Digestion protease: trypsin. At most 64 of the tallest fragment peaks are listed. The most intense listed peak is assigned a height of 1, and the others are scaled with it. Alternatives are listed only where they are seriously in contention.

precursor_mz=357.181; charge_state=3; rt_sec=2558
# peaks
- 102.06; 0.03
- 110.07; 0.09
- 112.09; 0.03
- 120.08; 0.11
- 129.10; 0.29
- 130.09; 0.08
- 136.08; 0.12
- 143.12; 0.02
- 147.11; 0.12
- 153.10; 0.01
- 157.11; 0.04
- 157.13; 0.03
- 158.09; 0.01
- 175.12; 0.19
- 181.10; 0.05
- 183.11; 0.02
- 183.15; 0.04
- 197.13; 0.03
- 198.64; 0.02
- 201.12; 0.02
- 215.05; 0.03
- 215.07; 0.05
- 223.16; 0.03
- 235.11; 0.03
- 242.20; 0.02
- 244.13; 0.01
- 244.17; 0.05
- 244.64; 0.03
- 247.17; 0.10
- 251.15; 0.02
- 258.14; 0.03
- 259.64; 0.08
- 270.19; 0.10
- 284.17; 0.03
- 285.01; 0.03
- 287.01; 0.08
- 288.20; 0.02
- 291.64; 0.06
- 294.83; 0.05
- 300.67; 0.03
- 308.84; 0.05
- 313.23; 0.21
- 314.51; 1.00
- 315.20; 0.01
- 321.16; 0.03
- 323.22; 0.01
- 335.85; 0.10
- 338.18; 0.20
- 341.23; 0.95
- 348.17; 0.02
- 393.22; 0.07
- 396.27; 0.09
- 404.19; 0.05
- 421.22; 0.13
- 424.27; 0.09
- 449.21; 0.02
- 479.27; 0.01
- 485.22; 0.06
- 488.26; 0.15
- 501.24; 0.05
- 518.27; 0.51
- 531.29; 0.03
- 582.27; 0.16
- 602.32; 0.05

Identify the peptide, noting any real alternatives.
RLAM(ox)PM(ox)YR (prob. 99%)

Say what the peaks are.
{"112.09": "immonium R-NH3", "136.08": "immonium Y", "157.11": "y1-H2O", "158.09": "y1-NH3", "175.12": "y1", "242.20": "a2", "244.64": "b4²⁺", "259.64": "y4-CH4SO²⁺", "270.19": "b2", "291.64": "y4²⁺", "313.23": "a3", "321.16": "y2-NH3", "323.22": "b3-H2O", "335.85": "prec-CH4SO³⁺", "338.18": "y2", "341.23": "b3", "421.22": "y3-CH4SO", "424.27": "b4-CH4SO", "485.22": "y3", "488.26": "b4", "518.27": "y4-CH4SO", "582.27": "y4"}

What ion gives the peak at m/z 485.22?
m/z 485.22 represents y3, namely the last 3 residues (MYR), charge 1+.

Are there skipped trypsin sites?
The number of missed sites is 1: after R1.

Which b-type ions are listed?
b2, b3 and b4.